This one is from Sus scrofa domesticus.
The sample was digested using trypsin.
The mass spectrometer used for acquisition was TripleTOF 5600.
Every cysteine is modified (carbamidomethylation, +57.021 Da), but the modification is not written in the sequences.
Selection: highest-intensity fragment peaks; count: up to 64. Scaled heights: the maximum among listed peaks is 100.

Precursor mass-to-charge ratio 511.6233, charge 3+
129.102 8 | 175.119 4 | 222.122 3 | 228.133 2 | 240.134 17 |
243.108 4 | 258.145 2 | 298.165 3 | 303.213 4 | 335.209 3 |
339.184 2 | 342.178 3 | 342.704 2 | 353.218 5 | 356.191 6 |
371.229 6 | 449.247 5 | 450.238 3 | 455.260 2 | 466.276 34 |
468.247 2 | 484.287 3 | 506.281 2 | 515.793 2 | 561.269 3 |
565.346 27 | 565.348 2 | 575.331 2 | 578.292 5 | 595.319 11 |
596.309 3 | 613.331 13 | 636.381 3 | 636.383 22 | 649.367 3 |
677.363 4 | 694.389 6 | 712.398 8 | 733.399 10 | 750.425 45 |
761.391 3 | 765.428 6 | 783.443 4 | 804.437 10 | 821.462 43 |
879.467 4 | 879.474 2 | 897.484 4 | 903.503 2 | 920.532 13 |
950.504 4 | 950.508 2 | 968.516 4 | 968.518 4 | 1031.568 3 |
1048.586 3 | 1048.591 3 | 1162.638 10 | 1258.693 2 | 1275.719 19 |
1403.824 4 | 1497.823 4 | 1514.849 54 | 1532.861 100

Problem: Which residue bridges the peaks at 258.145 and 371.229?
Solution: The step is 113.084; leucine or isoleucine (L/I) has residue mass 113.084 and matches it.

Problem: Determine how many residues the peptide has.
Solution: 13 residues in total.

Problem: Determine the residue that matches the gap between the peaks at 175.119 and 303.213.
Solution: The residue mass of lysine (K) is 128.095, which matches the gap of 128.094.

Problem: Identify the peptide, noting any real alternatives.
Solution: EKLNQVANAVYKR
Chance of being right: 99%

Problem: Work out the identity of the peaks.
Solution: 175.119 is y1; 228.133 is internal LN; 240.134 is b2-H2O; 243.108 is internal NQ; 258.145 is b2; 298.165 is b5-H2O 2+; 303.213 is y2; 342.178 is internal NQV; 353.218 is b3-H2O; 356.191 is internal LNQ; 371.229 is b3; 449.247 is b8 2+; 455.260 is internal LNQV; 466.276 is y3; 468.247 is b4-NH3; 484.287 is internal KLNQ; 565.346 is y4; 595.319 is b5-H2O; 596.309 is b5-NH3; 613.331 is b5; 636.383 is y5; 694.389 is b6-H2O; 712.398 is b6; 733.399 is y6-NH3; 750.425 is y6; 765.428 is b7-H2O; 783.443 is b7; 804.437 is y7-NH3; 821.462 is y7; 879.467 is b8-H2O; 897.484 is b8; 903.503 is y8-NH3; 920.532 is y8; 950.504 is b9-H2O; 968.516 is b9; 1031.568 is y9-NH3; 1048.591 is y9; 1162.638 is y10; 1258.693 is y11-NH3; 1275.719 is y11; 1403.824 is y12; 1532.861 is prec

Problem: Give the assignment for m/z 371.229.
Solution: Ion: b3. m/z: 371.229. Corresponds to the first 3 residues (EKL), charge 1+.

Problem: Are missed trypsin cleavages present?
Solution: Uncut after K2 and K12; total 2.